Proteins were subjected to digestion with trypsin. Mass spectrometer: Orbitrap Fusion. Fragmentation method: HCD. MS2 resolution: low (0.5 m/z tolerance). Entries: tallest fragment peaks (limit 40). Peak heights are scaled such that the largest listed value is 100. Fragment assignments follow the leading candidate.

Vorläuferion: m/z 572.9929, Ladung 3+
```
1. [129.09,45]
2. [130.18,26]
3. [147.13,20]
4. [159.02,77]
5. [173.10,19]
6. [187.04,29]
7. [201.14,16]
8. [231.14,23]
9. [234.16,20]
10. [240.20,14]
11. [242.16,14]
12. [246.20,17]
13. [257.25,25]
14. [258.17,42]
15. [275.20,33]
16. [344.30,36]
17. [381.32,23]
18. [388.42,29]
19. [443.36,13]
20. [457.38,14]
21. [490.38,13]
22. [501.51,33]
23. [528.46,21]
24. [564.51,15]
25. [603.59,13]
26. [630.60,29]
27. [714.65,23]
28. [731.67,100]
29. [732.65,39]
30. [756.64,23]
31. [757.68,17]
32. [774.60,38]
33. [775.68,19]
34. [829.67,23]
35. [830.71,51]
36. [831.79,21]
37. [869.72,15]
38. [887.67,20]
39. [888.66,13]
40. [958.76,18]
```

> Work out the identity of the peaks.
275.20: y(2)
388.42: y(3)
501.51: y(4)
630.60: y(5)
731.67: y(6)
830.71: y(7)
344.30: b(6)^2+
774.60: b(7)
887.67: b(8)
714.65: y(6)-NH3
732.65: y(6) isotope
775.68: b(7) isotope
831.79: y(7) isotope
888.66: b(8) isotope

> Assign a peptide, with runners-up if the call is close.
LKQEMGSIVTELIQK
Certainty: very strong, 99%

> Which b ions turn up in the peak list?
b6, b7 and b8.

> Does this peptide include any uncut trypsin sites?
missed=1; after K2.

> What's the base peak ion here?
The identity of the m/z 731.67 peak is y(6): the last 6 residues (TELIQK), charge 1+.

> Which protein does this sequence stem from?
CD82 antigen (A0A8D1FJU8), residues 113 to 127; it is shared, with other genes numbering 10.